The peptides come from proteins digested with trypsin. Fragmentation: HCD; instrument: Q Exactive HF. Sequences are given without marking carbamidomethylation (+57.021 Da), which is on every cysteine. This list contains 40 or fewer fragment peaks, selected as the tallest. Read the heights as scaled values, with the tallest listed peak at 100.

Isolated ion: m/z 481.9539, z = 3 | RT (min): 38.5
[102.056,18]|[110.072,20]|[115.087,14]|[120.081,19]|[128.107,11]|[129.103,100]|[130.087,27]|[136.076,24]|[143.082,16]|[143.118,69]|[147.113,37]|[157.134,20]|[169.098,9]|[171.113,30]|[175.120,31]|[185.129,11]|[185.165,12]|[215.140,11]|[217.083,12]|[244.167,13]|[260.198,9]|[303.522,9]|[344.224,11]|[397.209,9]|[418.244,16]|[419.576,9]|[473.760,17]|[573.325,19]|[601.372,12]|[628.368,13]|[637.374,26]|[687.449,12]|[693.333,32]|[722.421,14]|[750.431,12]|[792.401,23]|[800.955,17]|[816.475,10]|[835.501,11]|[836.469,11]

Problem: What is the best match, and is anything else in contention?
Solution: GLKSEIEGKEILK (prob. 99%)

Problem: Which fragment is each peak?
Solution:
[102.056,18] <imm E>|[110.072,20] <unassigned>|[115.087,14] <unassigned>|[120.081,19] <unassigned>|[128.107,11] <unassigned>|[129.103,100] <y1-H2O+>|[130.087,27] <y1-NH3+>|[136.076,24] <unassigned>|[143.082,16] <unassigned>|[143.118,69] <a2+>|[147.113,37] <y1+>|[157.134,20] <unassigned>|[169.098,9] <unassigned>|[171.113,30] <b2+>|[175.120,31] <unassigned>|[185.129,11] <unassigned>|[185.165,12] <unassigned>|[215.140,11] <unassigned>|[217.083,12] <unassigned>|[244.167,13] <unassigned>|[260.198,9] <y2+>|[303.522,9] <unassigned>|[344.224,11] <y6++>|[397.209,9] <unassigned>|[418.244,16] <unassigned>|[419.576,9] <unassigned>|[473.760,17] <unassigned>|[573.325,19] <y10++>|[601.372,12] <unassigned>|[628.368,13] <b6+>|[637.374,26] <y11++>|[687.449,12] <y6+>|[693.333,32] <unassigned>|[722.421,14] <precursor++>|[750.431,12] <unassigned>|[792.401,23] <unassigned>|[800.955,17] <unassigned>|[816.475,10] <unassigned>|[835.501,11] <unassigned>|[836.469,11] <unassigned>

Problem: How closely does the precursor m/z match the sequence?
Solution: +3.8 ppm, based on a calculated m/z of 481.9521.